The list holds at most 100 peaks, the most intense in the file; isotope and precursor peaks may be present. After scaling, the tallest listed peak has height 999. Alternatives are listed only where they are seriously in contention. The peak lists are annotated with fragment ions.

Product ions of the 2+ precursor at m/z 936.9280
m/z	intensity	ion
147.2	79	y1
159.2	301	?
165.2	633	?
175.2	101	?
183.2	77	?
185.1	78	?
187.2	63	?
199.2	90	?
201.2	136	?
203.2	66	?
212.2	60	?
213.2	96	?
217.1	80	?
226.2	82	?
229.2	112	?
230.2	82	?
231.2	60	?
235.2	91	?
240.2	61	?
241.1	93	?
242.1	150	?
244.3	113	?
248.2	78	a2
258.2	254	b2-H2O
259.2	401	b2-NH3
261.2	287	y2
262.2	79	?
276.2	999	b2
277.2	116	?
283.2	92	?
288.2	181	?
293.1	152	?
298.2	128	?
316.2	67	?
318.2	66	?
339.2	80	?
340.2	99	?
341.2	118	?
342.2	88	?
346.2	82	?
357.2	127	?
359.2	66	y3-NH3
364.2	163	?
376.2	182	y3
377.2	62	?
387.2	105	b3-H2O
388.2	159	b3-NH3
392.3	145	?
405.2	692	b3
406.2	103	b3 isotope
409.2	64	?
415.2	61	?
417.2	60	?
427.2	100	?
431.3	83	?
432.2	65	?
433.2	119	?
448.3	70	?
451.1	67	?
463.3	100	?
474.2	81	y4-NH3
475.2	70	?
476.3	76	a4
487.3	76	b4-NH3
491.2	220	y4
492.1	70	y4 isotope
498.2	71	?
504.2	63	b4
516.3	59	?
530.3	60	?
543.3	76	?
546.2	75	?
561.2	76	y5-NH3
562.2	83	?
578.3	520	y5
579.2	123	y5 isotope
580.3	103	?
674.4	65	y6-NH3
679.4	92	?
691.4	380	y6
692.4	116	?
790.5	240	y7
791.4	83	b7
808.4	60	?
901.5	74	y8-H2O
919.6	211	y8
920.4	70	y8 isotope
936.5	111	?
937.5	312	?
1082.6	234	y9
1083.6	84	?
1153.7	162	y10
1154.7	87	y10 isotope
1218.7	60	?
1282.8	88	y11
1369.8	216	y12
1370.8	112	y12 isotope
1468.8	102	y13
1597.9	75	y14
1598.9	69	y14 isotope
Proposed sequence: FQEVSEAYEVLSDDNK - 0.99
PTMs: none; Error: -0.6 ppm; Explained intensity: 51%; Cleavages seen: 14 of 15; Protein match: DnaJ homolog l(2)tid, mitochondrial (LOC411359, A0A7M7KYZ0); Protein positions: 130-145; Species: Apis mellifera; Observed mass: 1871.841 Da

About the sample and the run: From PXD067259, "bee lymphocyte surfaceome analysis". Material from Apis mellifera was analysed. Sample details: material: hemocytes; extract: cell-surface tryptic shaving peptides. Digestion protease: trypsin. Peptides were fragmented with HCD and the spectra were recorded on Orbitrap Exploris 240. Fragment tolerance: 0.5 m/z.